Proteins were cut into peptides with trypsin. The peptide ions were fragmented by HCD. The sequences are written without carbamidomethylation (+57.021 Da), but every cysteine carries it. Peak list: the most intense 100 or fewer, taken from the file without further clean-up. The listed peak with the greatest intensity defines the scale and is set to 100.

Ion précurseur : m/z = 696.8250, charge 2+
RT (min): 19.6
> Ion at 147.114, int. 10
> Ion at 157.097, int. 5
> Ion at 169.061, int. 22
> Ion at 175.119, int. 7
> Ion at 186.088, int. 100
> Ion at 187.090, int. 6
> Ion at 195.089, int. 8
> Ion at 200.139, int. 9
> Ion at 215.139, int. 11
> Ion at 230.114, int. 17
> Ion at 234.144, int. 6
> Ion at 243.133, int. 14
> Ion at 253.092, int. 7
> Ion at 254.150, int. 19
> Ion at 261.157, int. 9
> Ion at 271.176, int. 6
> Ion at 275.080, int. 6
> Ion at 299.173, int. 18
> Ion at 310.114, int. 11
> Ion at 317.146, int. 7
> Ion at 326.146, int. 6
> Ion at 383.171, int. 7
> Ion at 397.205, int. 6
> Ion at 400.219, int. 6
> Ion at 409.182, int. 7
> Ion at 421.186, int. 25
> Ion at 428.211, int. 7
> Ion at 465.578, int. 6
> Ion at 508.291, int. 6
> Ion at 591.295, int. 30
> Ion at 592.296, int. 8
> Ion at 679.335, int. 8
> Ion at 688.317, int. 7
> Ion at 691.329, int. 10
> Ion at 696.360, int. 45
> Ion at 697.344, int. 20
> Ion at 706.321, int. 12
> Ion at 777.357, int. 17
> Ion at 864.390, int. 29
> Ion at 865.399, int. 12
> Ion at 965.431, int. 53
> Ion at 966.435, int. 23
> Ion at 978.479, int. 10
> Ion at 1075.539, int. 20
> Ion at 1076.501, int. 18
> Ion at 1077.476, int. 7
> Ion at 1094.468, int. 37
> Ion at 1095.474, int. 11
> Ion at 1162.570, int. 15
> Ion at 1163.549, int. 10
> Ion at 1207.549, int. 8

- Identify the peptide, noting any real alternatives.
  ANIETSADGLCNK
Match probability: 99%

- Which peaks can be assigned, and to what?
  147.114: y1 | 261.157: y2 | 421.186: y3 | 591.295: y5 | 706.321: y6 | 777.357: y7 | 864.390: y8 | 965.431: y9 | 1094.468: y10 | 1207.549: y11 | 186.088: b2 | 299.173: b3 | 428.211: b4 | 169.061: b2-NH3 | 271.176: a3 | 400.219: a4 | 688.317: precursor-NH3^2+ | 215.139: int IE-CO | 243.133: int IE | 275.080: int CN | 187.090: b2 iso1 | 592.296: y5 iso1 | 865.399: y8 iso1 | 966.435: y9 iso1 | 1095.474: y10 iso1

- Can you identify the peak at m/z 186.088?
  That's b2 at m/z 186.088, in other words the first 2 residues (AN), charge 1+.

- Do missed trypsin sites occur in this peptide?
  Zero missed sites.

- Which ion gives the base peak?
  Assignment for m/z 186.088: b2, i.e. the first 2 residues (AN), charge 1+.